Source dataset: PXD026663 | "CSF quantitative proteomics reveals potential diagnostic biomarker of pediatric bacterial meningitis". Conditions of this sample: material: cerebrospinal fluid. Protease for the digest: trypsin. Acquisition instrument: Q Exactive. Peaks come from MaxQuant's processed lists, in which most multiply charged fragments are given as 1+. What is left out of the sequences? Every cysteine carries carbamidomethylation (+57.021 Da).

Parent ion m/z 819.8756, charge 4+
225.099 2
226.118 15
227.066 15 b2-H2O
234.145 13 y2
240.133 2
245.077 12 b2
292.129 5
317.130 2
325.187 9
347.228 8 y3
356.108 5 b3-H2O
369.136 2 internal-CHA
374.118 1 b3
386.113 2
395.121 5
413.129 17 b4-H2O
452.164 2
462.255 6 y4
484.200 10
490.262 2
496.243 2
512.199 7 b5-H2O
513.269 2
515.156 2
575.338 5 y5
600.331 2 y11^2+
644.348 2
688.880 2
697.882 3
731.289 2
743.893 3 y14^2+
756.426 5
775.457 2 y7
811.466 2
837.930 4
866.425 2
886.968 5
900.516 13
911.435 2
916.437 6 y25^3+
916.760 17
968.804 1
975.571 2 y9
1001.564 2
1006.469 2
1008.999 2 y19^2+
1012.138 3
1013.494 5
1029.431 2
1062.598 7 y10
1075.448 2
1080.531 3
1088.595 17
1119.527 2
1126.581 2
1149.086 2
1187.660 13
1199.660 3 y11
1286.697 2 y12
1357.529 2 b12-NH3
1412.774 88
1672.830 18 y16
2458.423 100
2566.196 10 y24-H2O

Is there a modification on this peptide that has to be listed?
The answer is no.

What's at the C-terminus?
Lysine, written K.

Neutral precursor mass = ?
Mass (neutral) 3275.473 Da, computed as (m/z − 1.00728) × 4.

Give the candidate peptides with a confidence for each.
EDEGVYQCHAANMVGEAESHSTVTVLDLSK
Chance of being right: 99%
Other contenders: n/a